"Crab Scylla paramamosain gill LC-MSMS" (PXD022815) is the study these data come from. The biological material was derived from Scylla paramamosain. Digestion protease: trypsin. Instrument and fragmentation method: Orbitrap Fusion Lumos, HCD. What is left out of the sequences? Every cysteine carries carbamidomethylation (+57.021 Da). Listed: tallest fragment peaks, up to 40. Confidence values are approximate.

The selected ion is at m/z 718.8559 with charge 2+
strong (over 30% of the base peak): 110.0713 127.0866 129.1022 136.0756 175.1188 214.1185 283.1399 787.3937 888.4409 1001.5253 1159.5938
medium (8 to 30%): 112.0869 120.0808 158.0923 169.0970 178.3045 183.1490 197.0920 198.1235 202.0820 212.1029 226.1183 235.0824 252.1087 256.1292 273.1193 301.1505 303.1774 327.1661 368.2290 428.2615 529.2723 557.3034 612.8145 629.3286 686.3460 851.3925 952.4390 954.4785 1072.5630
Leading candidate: VNSALTTEEVM(ox)AR (confidence 0.90)
Modified residues: oxidation on M11
Error: -0.3 ppm
Cleavages seen: 5 of 12
Protein's organism: Scylla paramamosain
Precursor neutral mass: 1435.697 Da
Annotation: y1 at 175.1188; y7 at 851.3925; y8 at 952.4390; b2 at 214.1185; b3 at 301.1505; y1-NH3 at 158.0923; y4-CH4SO at 428.2615; y5-CH4SO at 557.3034; y6-CH4SO at 686.3460; y7-CH4SO at 787.3937; y8-CH4SO at 888.4409; y9-CH4SO at 1001.5253; y10-CH4SO at 1072.5630; y11-CH4SO at 1159.5938; b2-NH3 at 197.0920; b3-H2O at 283.1399; internal NSA at 273.1193; Imm-R-NH3 at 112.0869